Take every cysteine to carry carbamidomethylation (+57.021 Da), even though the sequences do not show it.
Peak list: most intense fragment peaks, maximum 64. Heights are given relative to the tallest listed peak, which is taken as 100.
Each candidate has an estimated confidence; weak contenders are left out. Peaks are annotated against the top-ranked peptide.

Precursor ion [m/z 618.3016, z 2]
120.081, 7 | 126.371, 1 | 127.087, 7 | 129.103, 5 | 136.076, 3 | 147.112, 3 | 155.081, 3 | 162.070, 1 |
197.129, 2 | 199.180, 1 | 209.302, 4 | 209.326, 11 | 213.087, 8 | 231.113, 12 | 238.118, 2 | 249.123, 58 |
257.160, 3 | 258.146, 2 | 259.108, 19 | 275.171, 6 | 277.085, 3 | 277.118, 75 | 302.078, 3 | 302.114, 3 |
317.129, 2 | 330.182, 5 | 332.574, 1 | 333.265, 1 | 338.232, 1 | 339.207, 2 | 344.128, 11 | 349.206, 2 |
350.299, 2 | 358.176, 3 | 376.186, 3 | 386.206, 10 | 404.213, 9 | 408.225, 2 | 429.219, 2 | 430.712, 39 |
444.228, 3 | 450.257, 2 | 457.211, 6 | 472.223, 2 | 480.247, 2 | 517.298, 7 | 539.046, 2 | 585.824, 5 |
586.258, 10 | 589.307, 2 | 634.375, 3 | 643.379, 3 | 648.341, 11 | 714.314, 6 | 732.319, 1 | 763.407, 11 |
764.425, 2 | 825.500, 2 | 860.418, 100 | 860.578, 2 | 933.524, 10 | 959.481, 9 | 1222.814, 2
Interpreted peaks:
| m/z | ion |
|---|---|
| 120.081 | F immonium |
| 129.103 | y1-H2O |
| 147.112 | y1 |
| 197.129 | int(VP) |
| 213.087 | int(PD) |
| 249.123 | a2 |
| 257.160 | y2-H2O |
| 258.146 | y2-NH3 |
| 259.108 | b2-H2O |
| 275.171 | y2 |
| 277.118 | b2 |
| 344.128 | int(PDM) |
| 358.176 | b3-H2O |
| 376.186 | b3 |
| 386.206 | y3-H2O |
| 404.213 | y3 |
| 430.712 | y7++ |
| 457.211 | int(PDMI) |
| 480.247 | y8++ |
| 517.298 | y4 |
| 586.258 | int(PDMIE) |
| 648.341 | y5 |
| 714.314 | int(PDMIEQ) |
| 860.418 | y7 |
| 959.481 | y8 |
Putative peptide: EFVPDMIEQK (very strong)
Mods: none
Formula: C55H86N12O18S
Precursor error: -1.4 ppm
Explained intensity: 76%
Backbone bonds with an ion: 7 of 9
Protein: Short-chain dehydrogenase (BSQ49_10045, A0A3Q8CAG1)
Residues: 122-131
Species: Liquorilactobacillus hordei
Order not shown by the fragments: E1-F2, P4-D5
Probable second peptide in the scan: GPM(+15.99)GLEALTTTK (2+), giving b2 155.081, b3 302.114, y3 349.206, y4 450.257, b5 472.223, y6 634.375, y9 933.524

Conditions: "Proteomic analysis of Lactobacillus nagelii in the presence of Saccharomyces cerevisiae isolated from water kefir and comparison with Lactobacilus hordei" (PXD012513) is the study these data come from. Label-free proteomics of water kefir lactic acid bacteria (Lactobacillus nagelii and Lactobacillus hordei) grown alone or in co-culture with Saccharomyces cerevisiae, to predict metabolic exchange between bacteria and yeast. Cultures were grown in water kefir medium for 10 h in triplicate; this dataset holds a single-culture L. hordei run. Proteolysis was carried out with trypsin. These are HCD spectra acquired on Q Exactive HF.